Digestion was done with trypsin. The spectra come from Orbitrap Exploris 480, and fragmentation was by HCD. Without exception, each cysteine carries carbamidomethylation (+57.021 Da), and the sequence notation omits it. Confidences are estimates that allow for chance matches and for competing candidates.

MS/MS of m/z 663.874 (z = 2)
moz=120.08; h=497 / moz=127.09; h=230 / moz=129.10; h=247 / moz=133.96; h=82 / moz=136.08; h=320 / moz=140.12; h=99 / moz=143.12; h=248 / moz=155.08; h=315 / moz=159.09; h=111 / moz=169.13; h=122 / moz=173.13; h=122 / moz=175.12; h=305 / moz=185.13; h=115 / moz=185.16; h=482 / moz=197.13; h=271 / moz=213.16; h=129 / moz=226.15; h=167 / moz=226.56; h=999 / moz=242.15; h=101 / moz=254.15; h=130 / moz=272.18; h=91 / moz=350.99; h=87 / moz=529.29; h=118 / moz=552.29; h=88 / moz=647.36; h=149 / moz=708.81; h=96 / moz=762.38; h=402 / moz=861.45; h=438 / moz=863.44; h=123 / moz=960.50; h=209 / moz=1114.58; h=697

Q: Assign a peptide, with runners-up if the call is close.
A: {"VIGPVVDVEFPR": "high"}

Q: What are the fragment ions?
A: F immonium = 120.08, GP-CO internal = 127.09, GP internal = 155.08, PV-CO internal = 169.13, y1 = 175.12, a2 = 185.16, PV internal = 197.13, b2 = 213.16, GPV internal = 254.15, y2 = 272.18, y9(2+) = 529.29, y5 = 647.36, y6 = 762.38, y7 = 861.45, y8 = 960.50, y10 = 1114.58

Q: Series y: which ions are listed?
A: y1, y2, y5, y6, y7, y8, y9 and y10.